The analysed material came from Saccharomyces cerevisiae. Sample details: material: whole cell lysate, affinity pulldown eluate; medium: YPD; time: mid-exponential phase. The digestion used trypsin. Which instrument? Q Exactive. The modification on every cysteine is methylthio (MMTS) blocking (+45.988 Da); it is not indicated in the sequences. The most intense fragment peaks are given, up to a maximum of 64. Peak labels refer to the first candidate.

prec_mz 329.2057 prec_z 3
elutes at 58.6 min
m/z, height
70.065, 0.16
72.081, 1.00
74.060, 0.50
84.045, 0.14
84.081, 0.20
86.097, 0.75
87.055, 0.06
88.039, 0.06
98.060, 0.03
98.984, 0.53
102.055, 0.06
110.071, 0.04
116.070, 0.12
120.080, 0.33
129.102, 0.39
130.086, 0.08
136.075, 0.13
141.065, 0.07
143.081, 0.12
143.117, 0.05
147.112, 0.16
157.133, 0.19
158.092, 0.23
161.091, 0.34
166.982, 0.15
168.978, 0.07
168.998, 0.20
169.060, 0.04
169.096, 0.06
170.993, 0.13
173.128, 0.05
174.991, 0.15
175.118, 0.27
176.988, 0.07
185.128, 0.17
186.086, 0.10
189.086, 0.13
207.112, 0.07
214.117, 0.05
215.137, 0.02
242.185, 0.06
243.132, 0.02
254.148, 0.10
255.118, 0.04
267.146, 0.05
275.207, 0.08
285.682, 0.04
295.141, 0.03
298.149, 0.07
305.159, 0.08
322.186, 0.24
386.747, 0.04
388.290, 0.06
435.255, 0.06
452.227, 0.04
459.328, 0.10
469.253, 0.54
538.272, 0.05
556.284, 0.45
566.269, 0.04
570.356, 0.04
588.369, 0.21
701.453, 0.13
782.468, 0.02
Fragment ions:
ion	m/z
y(1)	147.11
y(1)++	74.06
y(2)	275.21
y(3)	388.29
y(4)	459.33
y(5)	588.37
y(6)	701.45
y(7)++	386.75
b(2)	214.12
y(1)-H2O	129.10
y(1)-NH3	130.09
y(5)-H2O	570.36
y(5)-H2O++	285.68
y(8)-NH3++	435.26
b(3)-H2O	267.15
imm. V	72.08
imm. E-H2O	84.05
imm. K-NH3	84.08
imm. L/I	86.10
imm. N	87.06
imm. E	102.06
Best candidate: VNALEALKK (confident, 99%)
PTMs: none | Formula: C44H80N12O13 | Precursor mass error: -1.5 ppm | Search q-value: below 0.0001 | Species: Saccharomyces cerevisiae | Precursor neutral mass: 984.595 Da | Order not fixed by the main ion series: V1-N2